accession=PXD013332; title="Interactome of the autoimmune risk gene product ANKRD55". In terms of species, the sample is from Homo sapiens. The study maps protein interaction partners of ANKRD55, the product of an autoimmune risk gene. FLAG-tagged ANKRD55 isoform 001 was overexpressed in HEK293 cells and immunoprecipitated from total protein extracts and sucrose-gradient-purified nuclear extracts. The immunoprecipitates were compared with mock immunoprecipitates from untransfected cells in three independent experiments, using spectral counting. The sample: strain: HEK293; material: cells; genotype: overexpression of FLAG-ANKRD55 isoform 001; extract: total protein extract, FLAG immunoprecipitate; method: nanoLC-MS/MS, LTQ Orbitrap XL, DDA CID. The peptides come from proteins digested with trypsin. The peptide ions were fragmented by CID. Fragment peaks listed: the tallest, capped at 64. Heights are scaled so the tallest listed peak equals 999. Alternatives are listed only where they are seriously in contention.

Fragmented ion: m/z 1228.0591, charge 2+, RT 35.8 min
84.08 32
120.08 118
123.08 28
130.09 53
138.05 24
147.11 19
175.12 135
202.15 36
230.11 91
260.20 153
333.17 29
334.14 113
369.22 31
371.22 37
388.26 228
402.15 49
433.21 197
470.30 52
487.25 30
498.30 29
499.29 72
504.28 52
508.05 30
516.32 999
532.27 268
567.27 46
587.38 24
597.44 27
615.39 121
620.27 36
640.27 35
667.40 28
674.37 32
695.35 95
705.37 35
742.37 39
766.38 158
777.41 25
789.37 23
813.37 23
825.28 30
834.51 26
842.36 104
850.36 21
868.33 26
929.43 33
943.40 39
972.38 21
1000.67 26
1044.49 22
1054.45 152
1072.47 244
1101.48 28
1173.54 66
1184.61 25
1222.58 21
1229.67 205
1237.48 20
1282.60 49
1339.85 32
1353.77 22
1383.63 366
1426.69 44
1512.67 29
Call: GFEVVYM[Oxidation]TEPIDEYC[Trioxidation]VQQLK
Estimated probability: 0.90
Theoretical neutral mass: 2454.0971 Da | Share of listed intensity explained: 70% | Precursor neutral mass: 2454.104 Da | Residues the ladder does not order: G1-E3, P10-I11, D12-E13
Annotation:
mz,ion
84.08,imm(K-NH3)
120.08,imm(F)
130.09,y1-NH3
147.11,y1
260.20,y2
334.14,b3
371.22,y3-NH3
388.26,y3
433.21,b4
499.29,y4-NH3
504.28,a5
516.32,y4
532.27,b5
615.39,y5
695.35,b6
766.38,y6
842.36,b7
929.43,y7
1054.45,b9-H2O
1072.47,b9
1282.60,b11
1383.63,y11
1512.67,y12